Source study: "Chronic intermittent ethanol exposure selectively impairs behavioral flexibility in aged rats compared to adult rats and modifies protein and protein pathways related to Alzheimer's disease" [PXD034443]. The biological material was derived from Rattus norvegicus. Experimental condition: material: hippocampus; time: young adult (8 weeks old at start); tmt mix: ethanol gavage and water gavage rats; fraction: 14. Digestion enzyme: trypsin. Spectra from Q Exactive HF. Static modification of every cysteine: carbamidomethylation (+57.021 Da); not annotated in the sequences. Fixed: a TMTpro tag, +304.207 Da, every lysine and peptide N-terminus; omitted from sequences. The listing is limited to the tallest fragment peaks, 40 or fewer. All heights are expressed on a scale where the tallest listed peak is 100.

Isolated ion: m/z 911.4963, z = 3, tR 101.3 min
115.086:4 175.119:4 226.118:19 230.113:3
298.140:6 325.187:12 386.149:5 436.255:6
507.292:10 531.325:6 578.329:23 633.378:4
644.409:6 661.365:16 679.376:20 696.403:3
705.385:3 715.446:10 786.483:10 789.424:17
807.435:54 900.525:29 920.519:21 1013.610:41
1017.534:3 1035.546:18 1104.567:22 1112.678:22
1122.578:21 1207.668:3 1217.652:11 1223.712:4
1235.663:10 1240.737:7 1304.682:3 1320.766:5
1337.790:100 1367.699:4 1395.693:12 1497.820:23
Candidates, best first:
* MAATQIDSLCPQVINAALTLAAR [secure, 99%]
Calculated mass: 2731.4685 Da
Precursor error: -0.5 ppm
Share of listed intensity explained: 96%
Protein match: Catenin alpha-2 (Ctnna2, A0ABK0LFY4)
Taxon: Rattus norvegicus
Measured neutral mass: 2731.467 Da
Ion assignments:
m/z 175.119: y1
m/z 226.118: internal PQ
m/z 230.113: internal TQ
m/z 325.187: internal PQV
m/z 386.149: internal CPQ
m/z 436.255: b1
m/z 507.292: b2
m/z 531.325: y5
m/z 578.329: b3
m/z 644.409: y6
m/z 661.365: b4-H2O
m/z 679.376: b4
m/z 715.446: y7
m/z 786.483: y8
m/z 789.424: b5-H2O
m/z 807.435: b5
m/z 900.525: y9
m/z 920.519: b6
m/z 1013.610: y10
m/z 1017.534: b7-H2O
m/z 1035.546: b7
m/z 1104.567: b8-H2O
m/z 1112.678: y11
m/z 1122.578: b8
m/z 1207.668: a9
m/z 1217.652: b9-H2O
m/z 1223.712: y12-NH3
m/z 1235.663: b9
m/z 1240.737: y12
m/z 1320.766: y13-NH3
m/z 1337.790: y13
m/z 1367.699: a10
m/z 1395.693: b10
m/z 1497.820: y14